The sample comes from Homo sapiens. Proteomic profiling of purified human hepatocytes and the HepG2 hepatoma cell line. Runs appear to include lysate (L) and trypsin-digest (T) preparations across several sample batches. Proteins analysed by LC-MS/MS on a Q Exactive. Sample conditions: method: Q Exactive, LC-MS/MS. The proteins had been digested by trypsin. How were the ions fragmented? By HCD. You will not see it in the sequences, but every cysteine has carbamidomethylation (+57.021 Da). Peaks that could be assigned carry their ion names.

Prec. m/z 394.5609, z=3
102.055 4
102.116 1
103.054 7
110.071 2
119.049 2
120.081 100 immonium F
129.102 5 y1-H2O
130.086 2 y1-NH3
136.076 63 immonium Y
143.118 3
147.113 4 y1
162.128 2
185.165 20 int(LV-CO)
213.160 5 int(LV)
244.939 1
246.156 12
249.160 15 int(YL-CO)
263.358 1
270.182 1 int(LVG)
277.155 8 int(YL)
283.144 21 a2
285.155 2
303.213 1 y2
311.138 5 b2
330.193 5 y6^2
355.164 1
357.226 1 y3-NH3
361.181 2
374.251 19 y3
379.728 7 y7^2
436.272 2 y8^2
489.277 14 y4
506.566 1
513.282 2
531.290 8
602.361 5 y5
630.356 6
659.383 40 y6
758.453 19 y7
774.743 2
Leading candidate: FYLVGLDARK
Probability: 0.99
Modified residues: none; Calculated monoisotopic mass: 1180.6604 Da; Precursor mass error: +0.4 ppm; Explained intensity: 86%; From protein: Sarcosine dehydrogenase, mitochondrial (SARDH, Q9UL12); Protein positions: 579-588; Observed mass: 1180.661 Da; Order taken from the database: F1-Y2